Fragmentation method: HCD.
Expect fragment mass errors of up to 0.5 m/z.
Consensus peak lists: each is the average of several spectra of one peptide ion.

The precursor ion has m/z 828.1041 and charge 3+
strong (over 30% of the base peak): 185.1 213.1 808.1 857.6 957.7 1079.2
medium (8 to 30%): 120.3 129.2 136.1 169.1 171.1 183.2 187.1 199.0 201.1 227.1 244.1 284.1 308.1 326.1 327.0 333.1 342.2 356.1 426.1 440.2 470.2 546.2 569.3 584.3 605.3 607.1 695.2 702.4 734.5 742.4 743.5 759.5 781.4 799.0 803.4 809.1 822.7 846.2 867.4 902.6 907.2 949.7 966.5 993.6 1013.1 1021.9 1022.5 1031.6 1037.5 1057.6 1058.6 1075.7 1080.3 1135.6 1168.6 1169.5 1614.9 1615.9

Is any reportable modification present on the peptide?
No.

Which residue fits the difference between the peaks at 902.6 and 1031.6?
Observed 129.0, residue mass 129.0, matched to glutamate (E).

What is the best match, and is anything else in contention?
DPLNETVVPEGYHEYLRPLLK
Estimated probability: 0.99

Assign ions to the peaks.
187.1 -> y3++ +LLK; 470.2 -> y4 +P; 902.6 -> y7 +YLR; 1031.6 -> y8 +E; 695.2 -> y11++ +GYH; 759.5 -> y12++ +E; 1614.9 -> y13 +P; 808.1 -> y13++; 857.6 -> y14++ +V; 907.2 -> y15++ +V; 605.3 -> y15+++; 957.7 -> y16++ +T; 1022.5 -> y17++ +E; 1079.2 -> y18++ +N; 1135.6 -> y19++ +L; 213.1 -> b2 +DP; 326.1 -> b3 +L; 440.2 -> b4 +N; 569.3 -> b5 +E; 129.2 -> y1-H2O; 799.0 -> y13-H2O++; 1013.1 -> y17-H2O++; 308.1 -> b3-H2O; 185.1 -> a2; 1168.6 -> y9 or b20++; 136.1 -> imm. Y; 1615.9 -> y13 M+1

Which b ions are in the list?
b2, b3, b4 and b5.